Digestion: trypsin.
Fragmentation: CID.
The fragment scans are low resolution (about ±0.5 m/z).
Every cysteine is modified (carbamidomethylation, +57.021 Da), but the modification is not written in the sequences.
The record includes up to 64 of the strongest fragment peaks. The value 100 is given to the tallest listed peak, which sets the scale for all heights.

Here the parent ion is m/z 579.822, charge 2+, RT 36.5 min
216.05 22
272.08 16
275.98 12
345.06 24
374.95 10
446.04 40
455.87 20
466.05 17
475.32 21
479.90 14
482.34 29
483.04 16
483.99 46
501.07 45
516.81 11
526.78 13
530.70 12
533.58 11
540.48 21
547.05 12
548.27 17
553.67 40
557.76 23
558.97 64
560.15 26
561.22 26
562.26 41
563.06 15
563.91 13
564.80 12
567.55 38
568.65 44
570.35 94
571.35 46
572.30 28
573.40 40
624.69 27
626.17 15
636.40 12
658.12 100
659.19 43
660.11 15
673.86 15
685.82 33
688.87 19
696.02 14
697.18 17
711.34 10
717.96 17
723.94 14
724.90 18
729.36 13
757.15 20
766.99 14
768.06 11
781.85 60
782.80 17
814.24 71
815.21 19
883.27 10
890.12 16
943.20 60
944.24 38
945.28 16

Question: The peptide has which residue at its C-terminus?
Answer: Lysine, i.e. K.

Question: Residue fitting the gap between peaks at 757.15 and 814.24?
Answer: For a gap of 57.09, the match is glycine (G), with residue mass 57.02.

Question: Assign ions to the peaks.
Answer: 658.12 -> y6, 570.35 -> precursor-H2O++, 814.24 -> y8, 558.97 -> y5, 943.20 -> y9, 501.07 -> b5, 659.19 -> y6 isotope, 446.04 -> y4, 944.24 -> y9 isotope, 560.15 -> y5 isotope, 345.06 -> b3, 216.05 -> b2, 757.15 -> y7, 815.21 -> y8 isotope, 483.04 -> b5-H2O, 275.98 -> y2, 374.95 -> y3, 883.27 -> b9

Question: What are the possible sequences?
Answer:
* TNEGVVLAVEK (99%)

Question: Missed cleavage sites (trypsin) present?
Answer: It has none.

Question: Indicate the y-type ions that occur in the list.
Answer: y2, y3, y4, y5, y6, y7, y8 and y9.